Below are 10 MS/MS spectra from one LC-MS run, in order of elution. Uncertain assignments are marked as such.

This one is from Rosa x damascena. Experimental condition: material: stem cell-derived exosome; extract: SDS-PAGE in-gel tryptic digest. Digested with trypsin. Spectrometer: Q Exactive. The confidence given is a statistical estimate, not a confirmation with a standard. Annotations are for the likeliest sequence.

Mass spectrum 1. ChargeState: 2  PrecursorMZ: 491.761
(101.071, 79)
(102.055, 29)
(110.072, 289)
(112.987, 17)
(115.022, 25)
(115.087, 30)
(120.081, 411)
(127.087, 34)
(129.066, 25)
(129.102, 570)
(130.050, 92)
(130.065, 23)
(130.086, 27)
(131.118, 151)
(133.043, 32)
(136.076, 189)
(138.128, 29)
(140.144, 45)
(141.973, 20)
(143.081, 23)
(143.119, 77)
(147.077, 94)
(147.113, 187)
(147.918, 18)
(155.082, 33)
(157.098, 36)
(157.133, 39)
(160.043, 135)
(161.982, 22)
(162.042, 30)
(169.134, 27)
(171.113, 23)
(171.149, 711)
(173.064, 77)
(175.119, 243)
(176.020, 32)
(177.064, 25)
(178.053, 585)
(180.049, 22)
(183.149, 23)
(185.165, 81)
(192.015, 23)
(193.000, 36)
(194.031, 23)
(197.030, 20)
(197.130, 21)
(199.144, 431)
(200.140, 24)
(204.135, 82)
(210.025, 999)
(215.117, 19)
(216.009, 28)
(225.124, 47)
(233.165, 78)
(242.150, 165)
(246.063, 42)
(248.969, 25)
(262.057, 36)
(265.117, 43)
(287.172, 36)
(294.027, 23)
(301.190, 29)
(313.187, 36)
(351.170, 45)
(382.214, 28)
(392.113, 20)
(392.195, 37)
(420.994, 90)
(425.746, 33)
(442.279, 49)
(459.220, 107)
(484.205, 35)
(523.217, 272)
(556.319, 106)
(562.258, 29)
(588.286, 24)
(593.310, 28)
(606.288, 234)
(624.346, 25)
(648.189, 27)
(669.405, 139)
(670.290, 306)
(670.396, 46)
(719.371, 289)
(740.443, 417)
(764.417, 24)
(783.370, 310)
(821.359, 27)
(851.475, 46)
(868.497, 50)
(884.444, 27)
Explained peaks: 171.149 [a2] | 129.102 [y1-H2O] | 199.144 [b2] | 120.081 [imm(F)] | 783.370 [y7] | 670.290 [y6] | 719.371 [y7-CH4SO] | 523.217 [y5] | 606.288 [y6-CH4SO] | 147.113 [y1] | 459.220 [y5-CH4SO] | 204.135 [y2] | 351.170 [y3] | 287.172 [y3-CH4SO] | 130.086 [y1-NH3]
Best match: VVIFGDM(ox)GK with an M+1 precursor 99%
Mods: oxidation on M7
Theoretical neutral mass: 980.5001 Da

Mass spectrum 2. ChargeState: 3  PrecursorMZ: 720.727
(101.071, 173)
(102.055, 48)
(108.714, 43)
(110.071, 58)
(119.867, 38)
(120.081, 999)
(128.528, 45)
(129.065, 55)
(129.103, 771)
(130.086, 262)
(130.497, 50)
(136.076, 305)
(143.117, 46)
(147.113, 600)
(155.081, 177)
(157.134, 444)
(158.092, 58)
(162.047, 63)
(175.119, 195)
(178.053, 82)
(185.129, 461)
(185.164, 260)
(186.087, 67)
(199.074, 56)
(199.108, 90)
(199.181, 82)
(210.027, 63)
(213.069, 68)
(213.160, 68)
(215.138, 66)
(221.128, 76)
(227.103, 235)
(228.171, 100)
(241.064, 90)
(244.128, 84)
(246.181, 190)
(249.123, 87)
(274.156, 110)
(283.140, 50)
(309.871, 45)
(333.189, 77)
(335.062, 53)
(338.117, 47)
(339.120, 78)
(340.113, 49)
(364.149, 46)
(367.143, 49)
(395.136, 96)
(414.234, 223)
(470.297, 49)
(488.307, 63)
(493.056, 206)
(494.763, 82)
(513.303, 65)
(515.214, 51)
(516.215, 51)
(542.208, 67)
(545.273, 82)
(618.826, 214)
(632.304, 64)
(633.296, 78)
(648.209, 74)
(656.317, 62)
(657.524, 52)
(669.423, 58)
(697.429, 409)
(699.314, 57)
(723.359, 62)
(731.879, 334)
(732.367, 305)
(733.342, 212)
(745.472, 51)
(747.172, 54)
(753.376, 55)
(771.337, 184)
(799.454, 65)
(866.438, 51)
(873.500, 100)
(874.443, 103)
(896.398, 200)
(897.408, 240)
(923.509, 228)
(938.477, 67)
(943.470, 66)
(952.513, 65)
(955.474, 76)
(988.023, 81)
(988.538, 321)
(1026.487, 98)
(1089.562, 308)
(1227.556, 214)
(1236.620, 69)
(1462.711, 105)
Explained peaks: 120.081 [imm(F)] | 129.103 [y1-H2O] | 147.113 [y1] | 185.129 [b2] | 157.134 [a2] | 697.429 [b7] | 731.879 [y12^2+] | 988.538 [y8] | 1089.562 [y9] | 130.086 [y1-NH3] | 185.164 [LV-CO internal] | 227.103 [PE internal] | 923.509 [b9] | 414.234 [KDGL internal] | 618.826 [y10^2+] | 246.181 [y2] | 101.071 [imm(Q)] | 874.443 [y15^2+] | 873.500 [y7] | 228.171 [y2-H2O] | 199.108 [PE-CO internal] | 249.123 [FT internal] | 244.128 [KD internal] | 494.763 [y8^2+] | 988.023 [y17^2+] | 221.128 [FT-CO internal] | 213.160 [LV internal] | 938.477 [y16^2+] | 488.307 [y4] | 723.359 [y12-NH3^2+] | 470.297 [y4-H2O] | 102.055 [imm(E)] | 364.149 [FTD internal]
Best match: ALVKDGLPEFTDEQKELVK with an M+1 precursor 99%
Mods: none
Theoretical neutral mass: 2158.1522 Da

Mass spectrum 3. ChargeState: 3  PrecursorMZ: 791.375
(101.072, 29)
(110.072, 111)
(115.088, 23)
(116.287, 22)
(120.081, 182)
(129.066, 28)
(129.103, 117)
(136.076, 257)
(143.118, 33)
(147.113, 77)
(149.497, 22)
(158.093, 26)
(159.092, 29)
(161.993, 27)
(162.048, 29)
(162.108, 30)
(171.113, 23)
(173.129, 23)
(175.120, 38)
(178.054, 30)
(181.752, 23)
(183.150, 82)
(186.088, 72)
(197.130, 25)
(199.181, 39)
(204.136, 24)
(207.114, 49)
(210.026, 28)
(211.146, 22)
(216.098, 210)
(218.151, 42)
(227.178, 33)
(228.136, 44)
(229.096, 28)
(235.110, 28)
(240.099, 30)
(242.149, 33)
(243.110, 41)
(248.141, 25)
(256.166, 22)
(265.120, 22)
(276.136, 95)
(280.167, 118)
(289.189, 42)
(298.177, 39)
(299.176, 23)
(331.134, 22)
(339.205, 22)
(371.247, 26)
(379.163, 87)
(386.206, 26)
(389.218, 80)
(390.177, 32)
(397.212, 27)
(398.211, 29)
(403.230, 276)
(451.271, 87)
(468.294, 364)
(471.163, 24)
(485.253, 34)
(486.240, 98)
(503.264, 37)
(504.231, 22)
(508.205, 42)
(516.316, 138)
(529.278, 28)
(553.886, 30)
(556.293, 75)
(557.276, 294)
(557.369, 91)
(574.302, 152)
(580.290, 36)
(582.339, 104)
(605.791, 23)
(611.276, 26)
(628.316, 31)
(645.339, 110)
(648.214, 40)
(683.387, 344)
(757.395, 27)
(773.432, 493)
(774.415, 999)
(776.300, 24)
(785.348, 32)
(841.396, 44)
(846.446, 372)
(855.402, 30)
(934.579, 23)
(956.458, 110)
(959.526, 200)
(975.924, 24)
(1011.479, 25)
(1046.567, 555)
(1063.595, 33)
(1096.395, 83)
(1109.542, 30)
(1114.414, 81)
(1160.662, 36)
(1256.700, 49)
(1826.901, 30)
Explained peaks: 1046.567 [y9] | 846.446 [y7] | 468.294 [y4] | 683.387 [y6] | 136.076 [imm(Y)] | 216.098 [b2] | 959.526 [y8] | 280.167 [PLS-H2O internal] | 582.339 [y5] | 451.271 [y4-NH3] | 379.163 [b3] | 1096.395 [b10-H2O] | 1114.414 [b10] | 1256.700 [y11] | 508.205 [b4] | 298.177 [PLS internal] | 175.120 [y1] | 371.247 [y3] | 158.093 [y1-NH3]
Best match: TNYESC(cam)GTSNPLSLYTNPPVR with an M+2 precursor 99%
Mods: carbamidomethylation on C6
Theoretical neutral mass: 2369.0958 Da

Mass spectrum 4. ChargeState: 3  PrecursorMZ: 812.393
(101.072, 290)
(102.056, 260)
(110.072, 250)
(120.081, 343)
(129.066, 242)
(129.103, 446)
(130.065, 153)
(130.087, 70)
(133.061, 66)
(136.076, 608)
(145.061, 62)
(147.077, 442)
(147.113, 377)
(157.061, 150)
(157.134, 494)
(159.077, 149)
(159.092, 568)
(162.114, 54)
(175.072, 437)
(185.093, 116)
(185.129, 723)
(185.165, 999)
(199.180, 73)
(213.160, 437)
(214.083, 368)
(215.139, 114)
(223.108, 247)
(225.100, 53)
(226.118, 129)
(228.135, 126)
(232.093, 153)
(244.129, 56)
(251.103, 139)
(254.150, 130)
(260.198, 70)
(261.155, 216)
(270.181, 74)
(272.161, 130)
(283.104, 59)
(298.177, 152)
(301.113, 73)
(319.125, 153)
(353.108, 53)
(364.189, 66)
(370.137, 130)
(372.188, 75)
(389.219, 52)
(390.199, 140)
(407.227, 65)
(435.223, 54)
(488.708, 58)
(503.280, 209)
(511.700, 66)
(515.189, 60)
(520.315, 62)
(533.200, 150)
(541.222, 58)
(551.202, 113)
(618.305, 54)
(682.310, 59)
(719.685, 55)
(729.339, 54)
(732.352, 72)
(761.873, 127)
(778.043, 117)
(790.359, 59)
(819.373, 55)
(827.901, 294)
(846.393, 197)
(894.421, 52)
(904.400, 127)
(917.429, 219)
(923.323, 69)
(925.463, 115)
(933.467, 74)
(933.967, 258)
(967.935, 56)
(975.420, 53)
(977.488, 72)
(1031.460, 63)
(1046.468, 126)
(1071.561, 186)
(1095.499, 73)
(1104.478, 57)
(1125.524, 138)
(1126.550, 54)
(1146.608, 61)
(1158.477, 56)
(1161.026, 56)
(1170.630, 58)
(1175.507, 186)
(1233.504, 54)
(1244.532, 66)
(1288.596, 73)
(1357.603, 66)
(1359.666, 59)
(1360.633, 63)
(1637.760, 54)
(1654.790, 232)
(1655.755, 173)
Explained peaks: 129.103 [y1-H2O] | 147.113 [y1] | 101.072 [imm(Q)] | 102.056 [imm(E)] | 1071.561 [y10] | 185.093 [b2-CH4SO] | 130.087 [y1-NH3] | 923.323 [b8] | 1170.630 [y11]
Best match: M(ox)TAEC(cam)GEQVQIVGDDLLVTNPK with an M+2 precursor 20%; else M(ox)TAEC(cam)GEQVQ(deam)IVGDDLLVTNPK with an M+1 precursor 10%; else anything else 70%

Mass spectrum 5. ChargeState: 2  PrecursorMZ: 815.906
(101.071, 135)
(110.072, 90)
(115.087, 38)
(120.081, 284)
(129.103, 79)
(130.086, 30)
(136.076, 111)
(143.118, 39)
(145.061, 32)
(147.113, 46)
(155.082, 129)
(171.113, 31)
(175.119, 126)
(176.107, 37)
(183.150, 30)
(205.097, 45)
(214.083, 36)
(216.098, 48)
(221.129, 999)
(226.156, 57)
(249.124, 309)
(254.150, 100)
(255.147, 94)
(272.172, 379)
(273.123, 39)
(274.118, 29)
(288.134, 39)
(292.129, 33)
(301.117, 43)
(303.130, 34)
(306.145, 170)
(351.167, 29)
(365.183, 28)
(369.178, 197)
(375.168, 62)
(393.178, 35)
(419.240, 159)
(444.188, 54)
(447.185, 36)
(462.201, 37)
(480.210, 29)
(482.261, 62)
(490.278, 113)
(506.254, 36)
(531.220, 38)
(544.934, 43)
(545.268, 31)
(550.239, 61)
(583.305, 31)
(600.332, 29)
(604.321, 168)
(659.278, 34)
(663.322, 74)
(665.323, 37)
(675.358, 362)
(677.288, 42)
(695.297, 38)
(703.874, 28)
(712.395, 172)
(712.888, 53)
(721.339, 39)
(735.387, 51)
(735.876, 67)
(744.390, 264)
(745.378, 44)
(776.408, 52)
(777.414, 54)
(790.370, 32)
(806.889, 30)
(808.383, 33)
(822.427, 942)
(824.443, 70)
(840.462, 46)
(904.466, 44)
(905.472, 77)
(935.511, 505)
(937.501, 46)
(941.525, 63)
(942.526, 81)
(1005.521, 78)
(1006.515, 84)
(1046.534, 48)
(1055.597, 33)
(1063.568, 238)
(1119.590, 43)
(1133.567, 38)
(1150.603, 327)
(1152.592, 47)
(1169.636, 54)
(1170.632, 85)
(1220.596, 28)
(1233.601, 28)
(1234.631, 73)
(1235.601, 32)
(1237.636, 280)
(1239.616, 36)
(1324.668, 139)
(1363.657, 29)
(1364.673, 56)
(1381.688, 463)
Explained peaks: 221.129 [a2] | 822.427 [y7] | 935.511 [y8] | 1381.688 [y13] | 272.172 [y2] | 675.358 [y6] | 1150.603 [y10] | 249.124 [b2] | 120.081 [imm(F)] | 1237.636 [y11] | 1063.568 [y9] | 306.145 [b3] | 604.321 [y5] | 419.240 [y3] | 1324.668 [y12] | 101.071 [imm(Q)] | 175.119 [y1] | 490.278 [y4] | 255.147 [y2-NH3] | 375.168 [b4-H2O] | 1364.673 [y13-NH3] | 216.098 [SQ internal] | 1046.534 [y9-NH3] | 205.097 [FG internal] | 677.288 [b7-H2O] | 288.134 [b3-H2O] | 1133.567 [y10-NH3] | 695.297 [b7] | 462.201 [b5-H2O] | 393.178 [b4] | 303.130 [SSQ internal] | 808.383 [b8] | 292.129 [FGS internal] | 790.370 [b8-H2O] | 145.061 [GS internal] | 806.889 [precursor-NH3^2+] | 480.210 [b5] | 274.118 [FGS-H2O internal] | 365.183 [a4]
Best match: TFGSSSQIFANAFPR with an M+1 precursor 99%
Mods: none
Theoretical neutral mass: 1628.7947 Da

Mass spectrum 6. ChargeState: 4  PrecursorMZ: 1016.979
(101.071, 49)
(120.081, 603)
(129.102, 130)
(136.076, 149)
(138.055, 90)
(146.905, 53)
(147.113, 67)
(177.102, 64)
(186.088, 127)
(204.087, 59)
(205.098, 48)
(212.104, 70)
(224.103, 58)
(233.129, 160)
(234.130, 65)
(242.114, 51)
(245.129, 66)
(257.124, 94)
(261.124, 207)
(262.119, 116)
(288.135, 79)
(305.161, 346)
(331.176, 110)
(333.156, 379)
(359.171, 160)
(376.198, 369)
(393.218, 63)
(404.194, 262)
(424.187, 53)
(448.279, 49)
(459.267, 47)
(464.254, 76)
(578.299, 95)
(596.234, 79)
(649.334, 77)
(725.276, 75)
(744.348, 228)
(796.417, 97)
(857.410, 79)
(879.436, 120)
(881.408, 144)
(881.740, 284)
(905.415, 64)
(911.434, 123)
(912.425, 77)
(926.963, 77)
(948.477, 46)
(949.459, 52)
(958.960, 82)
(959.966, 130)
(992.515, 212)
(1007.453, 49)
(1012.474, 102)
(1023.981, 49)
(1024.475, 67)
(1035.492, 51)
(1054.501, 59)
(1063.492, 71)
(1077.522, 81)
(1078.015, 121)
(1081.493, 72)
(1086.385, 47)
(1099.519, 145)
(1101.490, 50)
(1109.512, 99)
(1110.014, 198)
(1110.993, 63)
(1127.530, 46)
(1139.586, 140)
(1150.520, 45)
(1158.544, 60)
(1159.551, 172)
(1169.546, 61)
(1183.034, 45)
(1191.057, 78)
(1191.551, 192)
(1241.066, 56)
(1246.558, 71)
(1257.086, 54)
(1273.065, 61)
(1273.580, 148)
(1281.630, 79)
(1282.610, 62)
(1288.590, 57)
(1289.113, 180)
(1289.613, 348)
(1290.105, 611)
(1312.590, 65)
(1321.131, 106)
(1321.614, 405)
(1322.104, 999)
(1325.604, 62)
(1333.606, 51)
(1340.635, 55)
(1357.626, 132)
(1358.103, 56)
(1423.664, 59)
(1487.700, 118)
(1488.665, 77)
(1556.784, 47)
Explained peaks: 1290.105 [b25^2+ M+2] | 120.081 [imm(F)] | 333.156 [FAN internal] | 1289.613 [b25^2+ M+1] | 404.194 [FANA internal] | 744.348 [y14^2+] | 992.515 [b9] | 1289.113 [b25^2+] | 136.076 [imm(Y)] | 1099.519 [y10] | 1139.586 [b10] | 1357.626 [b27-NH3^2+] | 129.102 [y1-H2O] | 911.434 [y8] | 879.436 [b8] | 1487.700 [y14] | 1012.474 [y9] | 796.417 [y7] | 578.299 [y5] | 257.124 [ANA internal] | 857.410 [b17^2+] | 912.425 [b18-H2O^2+] | 649.334 [y6] | 464.254 [y4] | 1081.493 [y10-H2O] | 1246.558 [y11] | 147.113 [y1] | 393.218 [y3] | 1054.501 [b21-H2O^2+] | 224.103 [PGS-H2O internal] | 1340.635 [b13] | 242.114 [PGS internal] | 1333.606 [y12] | 101.071 [imm(Q)] | 948.477 [y9-CH4SO]
Best match: GLLHSDQQLFSGGSTNAQVNAYSSNPGSFSTDFANAM(ox)VK with an M+1 precursor 85%; else anything else 15%
Mods: oxidation on M37
Theoretical neutral mass: 4062.8654 Da

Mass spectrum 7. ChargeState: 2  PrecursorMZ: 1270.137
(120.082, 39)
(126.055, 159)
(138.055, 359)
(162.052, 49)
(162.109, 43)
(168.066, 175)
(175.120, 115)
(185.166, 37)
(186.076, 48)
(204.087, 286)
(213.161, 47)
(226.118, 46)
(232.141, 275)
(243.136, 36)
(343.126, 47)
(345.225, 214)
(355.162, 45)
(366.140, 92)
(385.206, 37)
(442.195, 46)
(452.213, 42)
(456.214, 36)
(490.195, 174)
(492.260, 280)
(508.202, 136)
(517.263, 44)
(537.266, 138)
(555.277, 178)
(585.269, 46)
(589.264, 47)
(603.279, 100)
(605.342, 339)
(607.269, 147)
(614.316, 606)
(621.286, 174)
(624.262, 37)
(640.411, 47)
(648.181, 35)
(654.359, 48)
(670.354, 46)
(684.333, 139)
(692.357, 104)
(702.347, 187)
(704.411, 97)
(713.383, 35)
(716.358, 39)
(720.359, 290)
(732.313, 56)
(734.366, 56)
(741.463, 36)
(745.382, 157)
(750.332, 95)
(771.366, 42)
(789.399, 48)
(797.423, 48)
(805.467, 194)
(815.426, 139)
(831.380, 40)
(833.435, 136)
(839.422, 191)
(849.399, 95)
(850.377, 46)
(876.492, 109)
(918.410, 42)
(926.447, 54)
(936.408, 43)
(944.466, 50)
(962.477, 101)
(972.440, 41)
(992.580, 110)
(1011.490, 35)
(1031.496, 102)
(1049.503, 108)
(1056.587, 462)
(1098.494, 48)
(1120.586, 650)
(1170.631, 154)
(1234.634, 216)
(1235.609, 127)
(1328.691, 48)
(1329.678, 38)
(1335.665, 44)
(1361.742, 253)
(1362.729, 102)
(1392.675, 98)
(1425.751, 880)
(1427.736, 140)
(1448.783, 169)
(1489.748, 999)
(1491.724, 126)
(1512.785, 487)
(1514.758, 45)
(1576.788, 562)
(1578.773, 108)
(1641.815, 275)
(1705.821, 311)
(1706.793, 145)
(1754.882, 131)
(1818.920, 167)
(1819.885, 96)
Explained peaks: 605.342 [y5] | 720.359 [b7] | 492.260 [y4] | 232.141 [y2] | 345.225 [y3] | 702.347 [b7-H2O] | 555.277 [b6-H2O] | 815.426 [b8-H2O] | 833.435 [b8] | 175.120 [y1] | 1049.503 [b10] | 692.357 [a7] | 1031.496 [b10-H2O] | 962.477 [b9] | 944.466 [b9-H2O] | 213.161 [b2] | 120.082 [imm(F)] | 385.206 [b4] | 185.166 [a2]
Best match: VIDGSTFLESPGTN(deam)PMATLLM(ox)LGR with an M+2 precursor 85%; else anything else 15%
Mods: deamidation on N14 and oxidation on M21
Theoretical neutral mass: 2536.2553 Da

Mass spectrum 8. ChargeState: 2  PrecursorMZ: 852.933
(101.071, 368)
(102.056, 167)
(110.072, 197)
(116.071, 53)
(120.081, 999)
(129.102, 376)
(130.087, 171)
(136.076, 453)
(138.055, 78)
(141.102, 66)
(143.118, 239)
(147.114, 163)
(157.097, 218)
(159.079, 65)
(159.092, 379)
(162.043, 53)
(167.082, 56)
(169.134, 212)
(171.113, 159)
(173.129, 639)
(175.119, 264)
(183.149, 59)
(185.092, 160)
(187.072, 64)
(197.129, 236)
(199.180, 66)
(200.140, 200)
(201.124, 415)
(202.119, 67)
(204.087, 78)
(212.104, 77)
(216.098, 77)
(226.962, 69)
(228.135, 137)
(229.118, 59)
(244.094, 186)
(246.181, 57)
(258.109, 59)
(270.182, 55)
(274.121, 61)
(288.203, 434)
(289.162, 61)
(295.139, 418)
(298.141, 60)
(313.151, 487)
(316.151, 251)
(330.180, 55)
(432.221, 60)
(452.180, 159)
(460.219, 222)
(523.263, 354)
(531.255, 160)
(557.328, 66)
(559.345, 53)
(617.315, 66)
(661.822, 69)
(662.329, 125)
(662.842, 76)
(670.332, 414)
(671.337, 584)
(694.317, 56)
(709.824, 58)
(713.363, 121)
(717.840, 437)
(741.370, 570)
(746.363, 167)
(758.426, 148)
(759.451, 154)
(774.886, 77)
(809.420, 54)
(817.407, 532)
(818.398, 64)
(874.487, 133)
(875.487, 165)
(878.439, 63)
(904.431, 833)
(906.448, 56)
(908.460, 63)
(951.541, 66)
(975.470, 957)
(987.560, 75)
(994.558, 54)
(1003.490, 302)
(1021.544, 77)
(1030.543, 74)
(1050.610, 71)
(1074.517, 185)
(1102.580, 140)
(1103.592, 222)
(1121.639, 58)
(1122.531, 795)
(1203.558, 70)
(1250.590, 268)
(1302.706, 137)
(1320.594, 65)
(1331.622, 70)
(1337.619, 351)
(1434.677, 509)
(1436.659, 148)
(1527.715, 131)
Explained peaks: 120.081 [imm(F)] | 975.470 [y8] | 904.431 [y7] | 1122.531 [y9] | 671.337 [y5 M+1] | 741.370 [y6] | 1434.677 [y12] | 313.151 [PSQ internal] | 136.076 [imm(Y)] | 717.840 [y12^2+] | 295.139 [PSQ-H2O internal] | 670.332 [y5] | 129.102 [a2] | 101.071 [imm(Q)] | 523.263 [y4] | 1337.619 [y11] | 1250.590 [y10] | 175.119 [y1] | 460.219 [PSQF internal] | 157.097 [b2] | 531.255 [PSQFA internal] | 1320.594 [y11-NH3] | 289.162 [y2] | 694.317 [PSQFAY internal] | 270.182 [b3]
Best match: VGLPSQFAYAFSFNR with an M+1 precursor 99%
Mods: none
Theoretical neutral mass: 1702.8467 Da

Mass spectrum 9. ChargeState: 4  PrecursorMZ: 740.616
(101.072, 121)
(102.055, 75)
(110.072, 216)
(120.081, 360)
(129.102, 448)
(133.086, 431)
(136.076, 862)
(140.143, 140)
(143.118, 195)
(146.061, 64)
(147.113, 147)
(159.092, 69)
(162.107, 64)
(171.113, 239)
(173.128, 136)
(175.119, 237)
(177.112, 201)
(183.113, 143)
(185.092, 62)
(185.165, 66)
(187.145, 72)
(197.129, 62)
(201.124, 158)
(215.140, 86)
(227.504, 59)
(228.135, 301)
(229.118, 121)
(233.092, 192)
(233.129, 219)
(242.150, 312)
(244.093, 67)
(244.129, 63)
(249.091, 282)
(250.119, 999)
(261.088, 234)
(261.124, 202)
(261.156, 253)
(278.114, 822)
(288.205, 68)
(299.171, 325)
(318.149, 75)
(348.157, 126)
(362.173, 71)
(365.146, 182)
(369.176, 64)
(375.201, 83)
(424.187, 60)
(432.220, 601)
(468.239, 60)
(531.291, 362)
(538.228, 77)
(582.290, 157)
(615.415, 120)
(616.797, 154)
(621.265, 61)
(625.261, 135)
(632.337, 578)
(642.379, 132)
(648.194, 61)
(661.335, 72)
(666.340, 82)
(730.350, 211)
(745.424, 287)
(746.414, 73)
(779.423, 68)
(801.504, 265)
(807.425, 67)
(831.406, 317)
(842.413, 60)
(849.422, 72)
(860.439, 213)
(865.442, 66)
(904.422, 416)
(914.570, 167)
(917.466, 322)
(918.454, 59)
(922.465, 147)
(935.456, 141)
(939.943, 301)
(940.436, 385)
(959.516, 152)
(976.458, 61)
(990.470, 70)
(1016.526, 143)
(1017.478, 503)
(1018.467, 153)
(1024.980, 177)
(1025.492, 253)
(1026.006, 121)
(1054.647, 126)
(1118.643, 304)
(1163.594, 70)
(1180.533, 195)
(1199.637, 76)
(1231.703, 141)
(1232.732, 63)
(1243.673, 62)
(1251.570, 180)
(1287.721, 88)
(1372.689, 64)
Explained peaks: 250.119 [a2] | 136.076 [imm(Y)] | 278.114 [b2] | 432.220 [y4] | 632.337 [y6] | 129.102 [y1-H2O] | 531.291 [y5] | 745.424 [y7] | 261.156 [y2] | 261.088 [b2-NH3] | 860.439 [y8] | 365.146 [b3] | 959.516 [y9] | 147.113 [y1] | 922.465 [y16^2+] | 625.261 [b5] | 348.157 [YSP internal] | 101.072 [imm(Q)] | 375.201 [y3] | 538.228 [PYYN internal] | 1372.689 [y12] | 244.129 [y2-NH3] | 424.187 [PYY internal]
Best match: NYSPYYNTIDDLKD(cam)QIVDLTVGNNK 30%; else NYSPYYNTIDDLKDQIVD(cam)LTVGNNK 20%; else NYSPYYNTIDD(cam)LKDQIVDLTVGNNK 10%; else NYSPYYNTID(cam)DLKDQIVDLTVGNNK 10%; else anything else 30%

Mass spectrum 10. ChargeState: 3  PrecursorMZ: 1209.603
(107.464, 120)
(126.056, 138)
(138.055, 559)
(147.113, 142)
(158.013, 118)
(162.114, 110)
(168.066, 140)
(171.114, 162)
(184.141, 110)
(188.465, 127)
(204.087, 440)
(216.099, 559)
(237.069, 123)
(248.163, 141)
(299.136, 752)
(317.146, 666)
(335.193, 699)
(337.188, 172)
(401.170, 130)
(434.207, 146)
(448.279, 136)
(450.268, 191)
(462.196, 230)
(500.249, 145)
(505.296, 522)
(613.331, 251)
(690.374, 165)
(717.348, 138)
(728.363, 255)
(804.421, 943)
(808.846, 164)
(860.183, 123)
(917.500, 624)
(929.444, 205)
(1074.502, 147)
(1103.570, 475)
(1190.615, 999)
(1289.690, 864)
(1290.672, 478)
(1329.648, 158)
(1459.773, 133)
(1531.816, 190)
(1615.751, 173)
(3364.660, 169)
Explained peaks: 1190.615 [y11] | 804.421 [y8] | 1289.690 [y12] | 299.136 [b3-H2O] | 335.193 [y3] | 317.146 [b3] | 917.500 [y9] | 216.099 [b2] | 505.296 [y5] | 1103.570 [y10] | 613.331 [PPAALY internal] | 462.196 [b4-H2O] | 450.268 [PPAAL internal] | 337.188 [PPAA internal] | 690.374 [y7] | 171.114 [GI internal] | 147.113 [y1] | 248.163 [y2] | 448.279 [y4] | 1459.773 [y14]
Best match: TNTYPPAALYN(deam)GGSSSLINGDAGIVSWINNAGISTK with an M+2 precursor 45%; else TNTYPPAALYNGGSSSLIN(deam)GDAGIVSWINNAGISTK with an M+2 precursor 40%